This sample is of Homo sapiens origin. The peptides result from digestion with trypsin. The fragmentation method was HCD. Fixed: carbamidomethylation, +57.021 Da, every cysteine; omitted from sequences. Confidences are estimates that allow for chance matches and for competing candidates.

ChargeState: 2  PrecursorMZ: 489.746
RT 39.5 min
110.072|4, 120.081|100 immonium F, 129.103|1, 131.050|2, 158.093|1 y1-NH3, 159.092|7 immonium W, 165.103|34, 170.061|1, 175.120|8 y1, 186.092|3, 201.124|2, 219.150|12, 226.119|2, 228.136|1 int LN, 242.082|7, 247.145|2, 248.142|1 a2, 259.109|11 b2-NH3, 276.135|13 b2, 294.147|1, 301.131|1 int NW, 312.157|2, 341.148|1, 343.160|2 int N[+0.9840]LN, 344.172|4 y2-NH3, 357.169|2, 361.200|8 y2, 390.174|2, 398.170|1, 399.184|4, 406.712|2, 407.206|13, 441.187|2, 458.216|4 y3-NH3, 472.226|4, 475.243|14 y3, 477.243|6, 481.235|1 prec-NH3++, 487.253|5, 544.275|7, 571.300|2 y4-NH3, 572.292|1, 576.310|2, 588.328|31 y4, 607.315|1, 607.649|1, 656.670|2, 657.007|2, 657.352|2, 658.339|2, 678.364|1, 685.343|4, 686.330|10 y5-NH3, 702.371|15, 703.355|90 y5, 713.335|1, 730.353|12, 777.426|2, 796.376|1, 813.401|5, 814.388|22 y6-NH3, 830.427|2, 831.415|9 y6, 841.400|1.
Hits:
  FQN[+0.9840]LNWR - almost certain
PTMs: deamidation on N3
Elemental formula: C45H63N13O12
Monoisotopic mass: 977.4719 Da
Explained intensity: 66%
Cleavages seen: 6 of 6
From protein: Opioid growth factor receptor (OGFR, Q9NZT2)
Location: 200-206
Species: Homo sapiens
Neutral mass: 977.477 Da
Stretches of unproven order: none